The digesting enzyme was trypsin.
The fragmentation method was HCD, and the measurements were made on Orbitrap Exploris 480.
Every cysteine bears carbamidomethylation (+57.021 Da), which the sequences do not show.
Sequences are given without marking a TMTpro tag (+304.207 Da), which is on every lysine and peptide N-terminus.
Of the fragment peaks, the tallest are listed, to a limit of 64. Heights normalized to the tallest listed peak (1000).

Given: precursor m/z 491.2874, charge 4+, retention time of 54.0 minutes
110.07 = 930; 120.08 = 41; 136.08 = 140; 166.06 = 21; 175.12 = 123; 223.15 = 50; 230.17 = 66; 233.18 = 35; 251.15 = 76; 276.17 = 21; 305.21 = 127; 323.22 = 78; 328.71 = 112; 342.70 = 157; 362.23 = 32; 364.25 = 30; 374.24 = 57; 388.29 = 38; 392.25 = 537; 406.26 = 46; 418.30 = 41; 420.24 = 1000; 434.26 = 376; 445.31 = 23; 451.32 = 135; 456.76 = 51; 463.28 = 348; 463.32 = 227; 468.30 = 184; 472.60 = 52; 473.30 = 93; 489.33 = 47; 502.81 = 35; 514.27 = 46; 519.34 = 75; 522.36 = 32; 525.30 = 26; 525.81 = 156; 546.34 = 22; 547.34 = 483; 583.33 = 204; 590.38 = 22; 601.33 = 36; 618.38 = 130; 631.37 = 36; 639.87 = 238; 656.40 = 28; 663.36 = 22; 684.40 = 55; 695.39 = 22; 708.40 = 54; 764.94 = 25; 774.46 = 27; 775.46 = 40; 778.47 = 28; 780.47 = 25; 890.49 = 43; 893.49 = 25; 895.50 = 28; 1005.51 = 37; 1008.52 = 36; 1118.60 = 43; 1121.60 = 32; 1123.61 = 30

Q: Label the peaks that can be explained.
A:
110.07	imm. H
175.12	y(1)
223.15	internal LH-CO
251.15	internal LH
276.17	y(2)
305.21	whole tag
342.70	b(3)^2+
406.26	a(1)
434.26	b(1)
456.76	b(5)^2+
468.30	y(5)^2+
472.60	y(9)^3+
514.27	b(6)^2+
519.34	a(2)
525.30	b(8)^3+
525.81	y(6)^2+
547.34	b(2)
583.33	y(7)^2+
639.87	y(8)^2+
656.40	a(3)
684.40	b(3)
708.40	y(9)^2+
764.94	y(10)^2+
775.46	internal N[Deamidated]NKL

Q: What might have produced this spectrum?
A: ELHLDN[Deamidated]NKLTR
Posterior probability: 0.99
Not ruled out: none in contention

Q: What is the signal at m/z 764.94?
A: At m/z 764.94 the ion is y(10)^2+, which denotes the last 10 residues (LHLDNNKLTR), charge 2+.

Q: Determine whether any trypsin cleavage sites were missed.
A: 1, after K8.

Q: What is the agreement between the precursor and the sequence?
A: m/z calculated: 491.2871. Resulting error: +0.7 ppm.

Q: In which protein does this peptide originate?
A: Decorin (DCN, P07585), residues 273 to 283.